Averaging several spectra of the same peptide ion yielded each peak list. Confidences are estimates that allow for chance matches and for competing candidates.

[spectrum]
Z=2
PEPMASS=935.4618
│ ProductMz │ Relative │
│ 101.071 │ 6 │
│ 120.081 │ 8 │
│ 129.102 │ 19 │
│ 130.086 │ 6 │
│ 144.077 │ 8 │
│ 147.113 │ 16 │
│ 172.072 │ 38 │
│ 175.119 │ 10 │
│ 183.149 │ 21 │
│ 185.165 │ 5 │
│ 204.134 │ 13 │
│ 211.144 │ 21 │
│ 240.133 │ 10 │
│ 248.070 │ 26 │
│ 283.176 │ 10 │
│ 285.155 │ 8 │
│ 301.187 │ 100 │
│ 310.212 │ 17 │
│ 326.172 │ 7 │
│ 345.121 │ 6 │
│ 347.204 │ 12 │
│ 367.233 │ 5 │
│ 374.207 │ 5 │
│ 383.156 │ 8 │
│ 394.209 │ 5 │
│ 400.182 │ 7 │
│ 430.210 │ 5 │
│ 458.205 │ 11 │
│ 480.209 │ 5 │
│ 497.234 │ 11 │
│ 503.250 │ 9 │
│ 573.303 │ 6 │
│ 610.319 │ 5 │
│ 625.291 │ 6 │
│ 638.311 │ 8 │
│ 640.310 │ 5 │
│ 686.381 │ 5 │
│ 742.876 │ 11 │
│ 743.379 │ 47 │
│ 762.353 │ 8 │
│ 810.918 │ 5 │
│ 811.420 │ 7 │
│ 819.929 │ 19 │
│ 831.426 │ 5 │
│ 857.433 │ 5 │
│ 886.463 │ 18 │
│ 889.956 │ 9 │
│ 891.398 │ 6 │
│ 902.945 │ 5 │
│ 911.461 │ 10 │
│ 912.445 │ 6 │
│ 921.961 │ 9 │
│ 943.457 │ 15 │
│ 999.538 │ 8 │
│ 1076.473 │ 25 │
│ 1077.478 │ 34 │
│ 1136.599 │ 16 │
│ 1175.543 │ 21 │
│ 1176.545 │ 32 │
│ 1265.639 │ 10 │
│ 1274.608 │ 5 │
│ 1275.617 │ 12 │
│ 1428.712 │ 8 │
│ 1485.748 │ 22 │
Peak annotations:
| m/z | ion |
|---|---|
| 129.102 | y1-H2O+ |
| 130.086 | y1-NH3+ |
| 147.113 | y1+ |
| 204.134 | y2+ |
| 283.176 | y3-H2O+ |
| 285.155 | int LNG |
| 301.187 | y3+ |
| 374.207 | int PLY |
| 503.250 | int PLYE |
| 573.303 | y6+ |
| 640.310 | b11-H2O++ |
| 686.381 | y7+ |
| 810.918 | y15-H2O++ |
| 811.420 | y15-NH3++ |
| 819.929 | y15++ |
| 886.463 | y9+ |
| 999.538 | y10+ |
| 1136.599 | y11+ |
| 1265.639 | y12+ |
| 1428.712 | y13+ |
Rank 1: GM[Carbamyl]PLYEHIAELNGTPGK (prob. 99%)
Modified residues: carbamylation on M2
Backbone bonds with an ion: 11 of 16

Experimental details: Taxonomy: Escherichia coli. Fragmentation | HCD.